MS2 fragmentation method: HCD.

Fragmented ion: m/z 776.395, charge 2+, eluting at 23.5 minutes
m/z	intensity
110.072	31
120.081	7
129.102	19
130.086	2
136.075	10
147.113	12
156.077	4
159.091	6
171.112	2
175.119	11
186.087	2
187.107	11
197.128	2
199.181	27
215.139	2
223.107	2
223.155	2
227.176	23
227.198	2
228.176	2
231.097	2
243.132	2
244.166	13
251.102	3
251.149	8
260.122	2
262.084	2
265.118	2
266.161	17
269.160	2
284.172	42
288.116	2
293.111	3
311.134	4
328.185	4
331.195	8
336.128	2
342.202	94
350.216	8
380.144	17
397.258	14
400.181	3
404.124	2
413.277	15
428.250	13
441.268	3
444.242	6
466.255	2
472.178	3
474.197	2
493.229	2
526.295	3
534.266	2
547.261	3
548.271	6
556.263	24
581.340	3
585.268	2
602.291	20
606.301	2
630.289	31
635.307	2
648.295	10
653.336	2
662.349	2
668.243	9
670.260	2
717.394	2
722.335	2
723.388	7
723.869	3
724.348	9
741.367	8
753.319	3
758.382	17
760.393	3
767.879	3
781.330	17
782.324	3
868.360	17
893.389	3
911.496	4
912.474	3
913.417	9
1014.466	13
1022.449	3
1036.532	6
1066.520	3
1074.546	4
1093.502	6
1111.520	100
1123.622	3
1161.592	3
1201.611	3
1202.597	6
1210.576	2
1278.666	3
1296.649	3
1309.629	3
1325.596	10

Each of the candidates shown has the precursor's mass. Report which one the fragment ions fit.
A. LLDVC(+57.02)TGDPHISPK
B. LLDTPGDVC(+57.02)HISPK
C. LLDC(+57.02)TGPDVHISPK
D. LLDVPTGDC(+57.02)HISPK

Answer: D
Matches (b and y ions) = 11 for A, 9 for B, 8 for C and 14 for D.

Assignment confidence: almost certain
Annotated peaks:
y10: 1111.520
b3: 342.202
Imm-H: 110.072
a2: 199.181
y10 2+: 556.263
b2: 227.176
b11-H2O 2+: 602.291
y1-H2O: 129.102
a4: 413.277
y9: 1014.466
y2: 244.166
y1: 147.113
y12: 1325.596
y6-NH3: 724.348
y8: 913.417
int. PTGDC(+57.02)H: 668.243
int. HI: 251.149
y3: 331.195
y6: 741.367
y10-H2O: 1093.502
int. LDV: 328.185
b4: 441.268
y5: 581.340
y10-H2O 2+: 547.261
parent-NH3 2+: 767.879
y1-NH3: 130.086
y11: 1210.576
int. HI-CO: 223.155
int. VP: 197.128